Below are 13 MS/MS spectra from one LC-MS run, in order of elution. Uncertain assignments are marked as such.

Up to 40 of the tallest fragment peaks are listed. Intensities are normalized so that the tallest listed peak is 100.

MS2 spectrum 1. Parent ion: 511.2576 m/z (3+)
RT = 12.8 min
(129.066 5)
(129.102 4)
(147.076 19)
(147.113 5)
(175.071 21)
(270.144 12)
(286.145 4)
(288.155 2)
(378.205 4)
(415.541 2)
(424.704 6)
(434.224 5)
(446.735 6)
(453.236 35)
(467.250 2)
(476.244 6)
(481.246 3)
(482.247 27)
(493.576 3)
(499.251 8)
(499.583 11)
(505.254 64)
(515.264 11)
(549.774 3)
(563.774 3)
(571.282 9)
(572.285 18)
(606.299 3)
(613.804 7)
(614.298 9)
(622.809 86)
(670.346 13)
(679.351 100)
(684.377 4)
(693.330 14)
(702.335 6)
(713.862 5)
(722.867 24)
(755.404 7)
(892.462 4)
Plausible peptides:
1) SSLTNHHAIHTGEK	99%
Calculated monoisotopic mass: 1530.7539 Da; Precursor mass error: -1.9 ppm
Fragment ions:
y12(2+) 679.35
y11(2+) 622.81
precursor-H2O(3+) 505.25
y12(3+) 453.24
y13(3+) 482.25
y13(2+) 722.87
b2 175.07
a2 147.08
y10(2+) 572.29
b13(2+) 693.33
y12-H2O(2+) 670.35
b3-H2O 270.14
y9(2+) 515.26
y11-NH3(2+) 614.30
y5 571.28
y11-H2O(2+) 613.80
y7 755.40
y8(2+) 446.74
b8(2+) 424.70
y13-H2O(2+) 713.86
y1 147.11
y4 434.22
y8 892.46
y1-H2O 129.10
y7(2+) 378.21
y5(2+) 286.15
b10(2+) 549.77
y10-NH3(2+) 563.77
b9(2+) 481.25
y11(3+) 415.54
b3 288.16

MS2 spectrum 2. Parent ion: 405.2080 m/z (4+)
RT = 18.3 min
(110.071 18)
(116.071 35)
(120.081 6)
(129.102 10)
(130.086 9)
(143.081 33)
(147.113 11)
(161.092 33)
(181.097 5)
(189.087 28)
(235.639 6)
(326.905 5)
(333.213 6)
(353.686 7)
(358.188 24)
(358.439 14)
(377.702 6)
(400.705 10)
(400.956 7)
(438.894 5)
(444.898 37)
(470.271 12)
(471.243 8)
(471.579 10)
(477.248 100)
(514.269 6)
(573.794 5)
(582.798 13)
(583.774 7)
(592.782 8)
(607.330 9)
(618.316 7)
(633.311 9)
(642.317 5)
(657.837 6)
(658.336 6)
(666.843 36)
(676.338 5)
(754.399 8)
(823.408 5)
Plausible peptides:
1) STPPAHSSVFHHSVK	99%
Calculated monoisotopic mass: 1616.8059 Da; Precursor mass error: -1.9 ppm
Fragment ions:
y13(3+) 477.25
y12(3+) 444.90
y12(2+) 666.84
a2 161.09
b2 189.09
y13(4+) 358.19
imm H 110.07
y13(4+) isotope 358.44
y10(2+) 582.80
y4 470.27
y1 147.11
y1-H2O 129.10
precursor-H2O(4+) 400.71
y1-NH3 130.09
y5 607.33
y6 754.40
y11(2+) 618.32
precursor-H2O(4+) isotope 400.96
y9(2+) 514.27
y4(2+) 235.64
y12-NH3(2+) 658.34
y3 333.21
imm F 120.08
y12-H2O(2+) 657.84
y6(2+) 377.70
y10-H2O(2+) 573.79

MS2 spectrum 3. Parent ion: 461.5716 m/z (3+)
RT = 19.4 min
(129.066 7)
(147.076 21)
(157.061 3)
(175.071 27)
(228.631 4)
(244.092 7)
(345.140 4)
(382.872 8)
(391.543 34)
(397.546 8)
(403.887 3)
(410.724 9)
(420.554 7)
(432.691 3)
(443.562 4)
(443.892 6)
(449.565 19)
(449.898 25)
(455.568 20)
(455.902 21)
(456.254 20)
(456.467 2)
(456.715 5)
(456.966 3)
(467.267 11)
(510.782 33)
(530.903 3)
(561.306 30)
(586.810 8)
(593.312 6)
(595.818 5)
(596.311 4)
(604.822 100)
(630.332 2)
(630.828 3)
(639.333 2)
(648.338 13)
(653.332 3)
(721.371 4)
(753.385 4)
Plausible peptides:
1) SSSTSLVQHPPSR	99%
Calculated monoisotopic mass: 1381.6950 Da; Precursor mass error: -1.5 ppm
Fragment ions:
y11(2+) 604.82
y9(2+) 510.78
y10(2+) 561.31
b2 175.07
precursor-H2O(3+) isotope 455.90
a2 147.08
precursor-H2O(3+) 455.57
y4 456.25
y12(2+) 648.34
y8(2+) 467.27
y7(2+) 410.72
b3-H2O 244.09
y5 593.31
y11-H2O(2+) 595.82
y4(2+) 228.63
b4-H2O 345.14
y11-NH3(2+) 596.31
y6 721.37
b2-H2O 157.06
y12-H2O(2+) 639.33

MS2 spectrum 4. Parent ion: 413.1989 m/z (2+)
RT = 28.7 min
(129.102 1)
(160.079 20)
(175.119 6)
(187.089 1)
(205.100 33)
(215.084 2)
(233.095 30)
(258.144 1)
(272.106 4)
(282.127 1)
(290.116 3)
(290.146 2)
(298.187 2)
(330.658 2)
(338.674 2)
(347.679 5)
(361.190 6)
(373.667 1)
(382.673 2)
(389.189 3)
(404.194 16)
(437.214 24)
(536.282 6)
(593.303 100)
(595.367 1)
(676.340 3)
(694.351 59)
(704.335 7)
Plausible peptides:
1) MTGVFDR	99%
Calculated monoisotopic mass: 824.3851 Da; Precursor mass error: -2.2 ppm
Fragment ions:
y5 593.30
y6 694.35
a2 205.10
b2 233.10
y3 437.21
precursor-H2O(2+) 404.19
y4 536.28
y1 175.12
a4 361.19
y6(2+) 347.68
b3-H2O 272.11
b4 389.19
b3 290.12
y6-H2O 676.34
y2 290.15
y6-H2O(2+) 338.67
b2-H2O 215.08
internal TGV 258.14

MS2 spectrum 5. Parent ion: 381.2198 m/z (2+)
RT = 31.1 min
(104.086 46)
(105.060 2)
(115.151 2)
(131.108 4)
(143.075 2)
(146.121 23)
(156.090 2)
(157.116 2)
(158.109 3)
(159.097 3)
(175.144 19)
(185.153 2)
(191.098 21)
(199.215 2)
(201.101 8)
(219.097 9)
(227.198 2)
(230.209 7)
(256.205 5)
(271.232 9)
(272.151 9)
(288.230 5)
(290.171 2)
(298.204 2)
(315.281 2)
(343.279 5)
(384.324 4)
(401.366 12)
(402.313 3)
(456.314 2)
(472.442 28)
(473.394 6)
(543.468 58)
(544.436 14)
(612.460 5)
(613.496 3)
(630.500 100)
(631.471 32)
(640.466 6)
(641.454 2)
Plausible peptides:
1) MSAALLR	60%
Fragment ions: none made

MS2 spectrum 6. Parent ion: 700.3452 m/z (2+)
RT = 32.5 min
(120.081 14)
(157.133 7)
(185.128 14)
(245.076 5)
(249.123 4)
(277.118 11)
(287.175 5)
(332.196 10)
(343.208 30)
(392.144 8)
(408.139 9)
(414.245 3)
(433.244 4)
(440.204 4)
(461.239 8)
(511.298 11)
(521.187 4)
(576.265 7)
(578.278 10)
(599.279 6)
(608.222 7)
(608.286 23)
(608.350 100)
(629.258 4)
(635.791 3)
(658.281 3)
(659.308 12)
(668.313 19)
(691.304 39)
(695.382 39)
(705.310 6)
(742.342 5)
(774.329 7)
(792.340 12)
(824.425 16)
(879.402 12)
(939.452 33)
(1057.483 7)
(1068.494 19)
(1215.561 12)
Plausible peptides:
1) LAFEDESPPAPAR	99%
Calculated monoisotopic mass: 1398.6779 Da; Precursor mass error: -1.5 ppm
Fragment ions:
y6 608.35
y7 695.38
y9 939.45
y3 343.21
y11(2+) 608.29
y10 1068.49
y8 824.43
b2 185.13
imm F 120.08
y11 1215.56
b7 792.34
internal FE 277.12
y5 511.30
b3 332.20
internal FED 392.14
b4 461.24
b7-H2O 774.33
b5 576.27
b10 1057.48
a2 157.13
y11-H2O(2+) 599.28
b6 705.31
internal ED 245.08
internal FEDE 521.19
internal FE-CO 249.12
a4 433.24
y4 414.25

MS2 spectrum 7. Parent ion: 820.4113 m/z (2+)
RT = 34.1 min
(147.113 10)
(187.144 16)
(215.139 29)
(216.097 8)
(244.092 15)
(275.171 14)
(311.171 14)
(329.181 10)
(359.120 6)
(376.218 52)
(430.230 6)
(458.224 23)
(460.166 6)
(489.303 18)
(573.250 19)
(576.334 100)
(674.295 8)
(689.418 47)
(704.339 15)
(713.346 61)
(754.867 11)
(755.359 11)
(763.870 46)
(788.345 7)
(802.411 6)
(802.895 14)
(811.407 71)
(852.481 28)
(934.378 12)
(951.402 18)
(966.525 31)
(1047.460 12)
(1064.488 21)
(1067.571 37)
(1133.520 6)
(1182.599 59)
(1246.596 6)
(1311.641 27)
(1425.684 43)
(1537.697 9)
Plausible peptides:
1) ITNEDTNYISLTQK	99%
Calculated monoisotopic mass: 1638.8101 Da; Precursor mass error: -1.2 ppm
Fragment ions:
y5 576.33
precursor-H2O(2+) 811.41
y12(2+) 713.35
y10 1182.60
y3 376.22
y6 689.42
y13(2+) 763.87
y12 1425.68
y9 1067.57
y8 966.53
b2 215.14
y7 852.48
y11 1311.64
b4 458.22
b9 1064.49
b5 573.25
b8 951.40
y4 489.30
a2 187.14
internal NE 244.09
y12-H2O(2+) 704.34
b3-H2O 311.17
y2 275.17
b9-NH3 1047.46
b8-NH3 934.38
y13-NH3(2+) 755.36
y13-H2O(2+) 754.87
b3 329.18
y1 147.11
b6 674.30
internal TN 216.10
b7 788.35
a4 430.23
b10-H2O 1133.52
b11-H2O 1246.60
internal TNED 460.17
internal NED 359.12

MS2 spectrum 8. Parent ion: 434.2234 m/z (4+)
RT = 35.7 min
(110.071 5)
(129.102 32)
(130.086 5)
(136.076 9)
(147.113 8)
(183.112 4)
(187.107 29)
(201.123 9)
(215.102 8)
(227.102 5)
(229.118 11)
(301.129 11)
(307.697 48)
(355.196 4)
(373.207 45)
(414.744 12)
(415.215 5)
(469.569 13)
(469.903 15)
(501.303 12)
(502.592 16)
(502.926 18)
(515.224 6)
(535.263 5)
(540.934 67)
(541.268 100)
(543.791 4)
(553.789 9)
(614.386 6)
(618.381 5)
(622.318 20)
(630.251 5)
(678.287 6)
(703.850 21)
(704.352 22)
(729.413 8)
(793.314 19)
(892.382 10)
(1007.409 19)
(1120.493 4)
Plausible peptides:
1) IDVYHYDVDIKPEK	99%
Calculated monoisotopic mass: 1732.8672 Da; Precursor mass error: -1.6 ppm
Fragment ions:
y13(3+) isotope 541.27
y13(3+) 540.93
y5(2+) 307.70
y3 373.21
y1-H2O 129.10
y3(2+) 187.11
y11(2+) isotope 704.35
y11(2+) 703.85
y10(2+) 622.32
y12(3+) isotope 502.93
y12(3+) 502.59
y11(3+) isotope 469.90
y11(3+) 469.57
y7(2+) 414.74
y4 501.30
b2 229.12
internal YH 301.13
y9(2+) 553.79
imm Y 136.08
a2 201.12
y6 729.41
y1 147.11
internal DV 215.10
internal DVYH 515.22
y5 614.39
imm H 110.07
internal PE 227.10
y10(3+) 415.22
y1-NH3 130.09
b9 1120.49
y3-H2O 355.20

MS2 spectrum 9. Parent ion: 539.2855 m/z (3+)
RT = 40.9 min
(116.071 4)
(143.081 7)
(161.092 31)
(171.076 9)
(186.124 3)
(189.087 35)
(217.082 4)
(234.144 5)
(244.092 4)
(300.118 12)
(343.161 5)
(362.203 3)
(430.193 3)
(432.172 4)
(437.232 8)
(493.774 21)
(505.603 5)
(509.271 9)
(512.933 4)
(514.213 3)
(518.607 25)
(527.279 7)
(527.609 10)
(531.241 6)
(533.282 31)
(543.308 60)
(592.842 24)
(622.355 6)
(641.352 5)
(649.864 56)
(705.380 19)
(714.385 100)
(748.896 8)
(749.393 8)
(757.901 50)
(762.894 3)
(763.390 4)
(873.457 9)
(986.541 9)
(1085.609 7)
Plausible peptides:
1) TSENVVINHLFQSK	99%
Calculated monoisotopic mass: 1614.8366 Da; Precursor mass error: -1.2 ppm
Fragment ions:
y12(2+) 714.39
y9(2+) 543.31
y11(2+) 649.86
y13(2+) 757.90
b2 189.09
a2 161.09
precursor-H2O(3+) 533.28
y10(2+) 592.84
y8(2+) 493.77
y12-H2O(2+) 705.38
b3-H2O 300.12
y4 509.27
y8 986.54
b2-H2O 171.08
y7 873.46
y13-NH3(2+) 749.39
y7(2+) 437.23
y13-H2O(2+) 748.90
y9 1085.61
y5 622.36
b5 531.24
y13(3+) 505.60
y2 234.14
y11-NH3(2+) 641.35
internal ENV 343.16
internal EN 244.09
b4 432.17
internal SE 217.08
b5-NH3 514.21
internal SENV 430.19
y3 362.20

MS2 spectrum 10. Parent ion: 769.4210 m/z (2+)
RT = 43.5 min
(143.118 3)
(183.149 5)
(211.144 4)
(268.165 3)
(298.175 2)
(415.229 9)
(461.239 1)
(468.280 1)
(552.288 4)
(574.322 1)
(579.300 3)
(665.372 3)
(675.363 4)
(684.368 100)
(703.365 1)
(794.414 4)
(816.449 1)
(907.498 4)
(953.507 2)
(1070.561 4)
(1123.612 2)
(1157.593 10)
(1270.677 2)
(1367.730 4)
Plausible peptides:
1) GIPISYLEIHPNGK	99%
Calculated monoisotopic mass: 1536.8300 Da; Precursor mass error: -1.7 ppm
Fragment ions:
y12(2+) 684.37
y10 1157.59
y4 415.23
internal IP-CO 183.15
y8 907.50
y7 794.41
y5 552.29
y9 1070.56
y12-H2O(2+) 675.36
y12 1367.73
internal IP 211.14
a2 143.12
y10(2+) 579.30
y6 665.37
b3 268.17
b10 1123.61
internal PIS 298.18
y11 1270.68
internal PISYLE 703.37
b5 468.28
internal PISY 461.24
internal PISYL 574.32

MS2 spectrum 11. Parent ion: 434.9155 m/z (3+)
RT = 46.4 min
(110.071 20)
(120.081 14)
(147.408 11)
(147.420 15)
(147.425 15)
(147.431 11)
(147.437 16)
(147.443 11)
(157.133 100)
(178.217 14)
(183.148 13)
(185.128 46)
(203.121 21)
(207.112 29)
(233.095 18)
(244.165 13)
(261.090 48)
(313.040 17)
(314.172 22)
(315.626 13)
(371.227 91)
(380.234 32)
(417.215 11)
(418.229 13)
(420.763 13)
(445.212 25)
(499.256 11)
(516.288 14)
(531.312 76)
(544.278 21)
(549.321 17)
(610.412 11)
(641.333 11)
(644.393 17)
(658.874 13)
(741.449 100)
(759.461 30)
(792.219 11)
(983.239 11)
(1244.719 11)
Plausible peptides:
1) ALEMVPLLTSTK	99%
Calculated monoisotopic mass: 1301.7265 Da; Precursor mass error: -1.4 ppm
Fragment ions:
a2 157.13
y7-H2O 741.45
y7-H2O(2+) 371.23
y5-H2O 531.31
internal EM 261.09
b2 185.13
y7(2+) 380.23
y7 759.46
b4 445.21
b3 314.17
b5 544.28
internal EM-CO 233.10
y6-H2O 644.39
y5 549.32
a5 516.29
y4-H2O 418.23
y8-H2O(2+) 420.76
a4 417.22
b6 641.33

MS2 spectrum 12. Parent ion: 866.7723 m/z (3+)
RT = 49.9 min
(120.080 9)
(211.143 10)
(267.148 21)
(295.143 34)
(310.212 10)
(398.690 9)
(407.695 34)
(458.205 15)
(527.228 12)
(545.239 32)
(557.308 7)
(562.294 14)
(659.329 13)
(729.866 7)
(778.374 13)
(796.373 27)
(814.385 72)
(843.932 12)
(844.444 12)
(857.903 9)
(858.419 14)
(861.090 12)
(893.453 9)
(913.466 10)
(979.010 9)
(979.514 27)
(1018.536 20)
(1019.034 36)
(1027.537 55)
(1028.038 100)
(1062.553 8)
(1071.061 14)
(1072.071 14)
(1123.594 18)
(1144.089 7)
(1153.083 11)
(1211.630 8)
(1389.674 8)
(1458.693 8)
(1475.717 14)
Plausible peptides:
1) FFYSPPPGPEVVASPLVPC[+57.0215]PSTPR	90%
Calculated monoisotopic mass: 2597.2988 Da; Precursor mass error: -1.4 ppm
Fragment ions:
y20(2+) isotope 1028.04
y7 814.39
y20(2+) 1027.54
y20-NH3(2+) 1019.03
y7(2+) 407.70
b2 295.14
b4 545.24
y7-H2O 796.37
a2 267.15
y20-H2O(2+) 1018.54
y10 1123.59
b3 458.21
b14 1475.72
y21(2+) 1071.06
y10(2+) 562.29
b4-H2O 527.23
y16-H2O(2+) 844.44
precursor-NH3(3+) 861.09
y8 913.47
internal PLV 310.21
internal PL 211.14
y7-H2O(2+) 398.69
y19(2+) 979.01
imm F 120.08
y21-NH3(2+) 1062.55
y5 557.31

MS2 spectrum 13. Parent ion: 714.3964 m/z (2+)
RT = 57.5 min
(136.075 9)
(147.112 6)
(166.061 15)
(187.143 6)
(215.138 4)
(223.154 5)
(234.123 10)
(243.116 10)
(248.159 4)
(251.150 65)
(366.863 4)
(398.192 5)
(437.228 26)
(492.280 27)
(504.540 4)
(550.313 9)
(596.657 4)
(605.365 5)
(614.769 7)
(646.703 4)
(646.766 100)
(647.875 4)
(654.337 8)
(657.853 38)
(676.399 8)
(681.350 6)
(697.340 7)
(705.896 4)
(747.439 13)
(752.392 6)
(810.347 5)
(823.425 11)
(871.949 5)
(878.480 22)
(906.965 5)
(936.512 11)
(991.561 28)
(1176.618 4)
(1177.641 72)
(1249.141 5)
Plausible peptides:
1) IHWLMAALPFTK	99%
Calculated monoisotopic mass: 1426.7795 Da; Precursor mass error: -0.9 ppm
Fragment ions:
y10 1177.64
b2 251.15
y11(2+) 657.85
y9 991.56
y4 492.28
b3 437.23
y8 878.48
y7 747.44
b7 823.43
b8 936.51
b4 550.31
y6 676.40
y1 147.11
b5 681.35
b6 752.39
a2 223.15
y5 605.37
y2 248.16

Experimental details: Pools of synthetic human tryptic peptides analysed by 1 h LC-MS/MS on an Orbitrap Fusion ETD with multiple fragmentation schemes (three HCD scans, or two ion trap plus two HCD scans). Recorded for this sample: run type: standard. Frag. method: HCD. Material: synthetic peptides.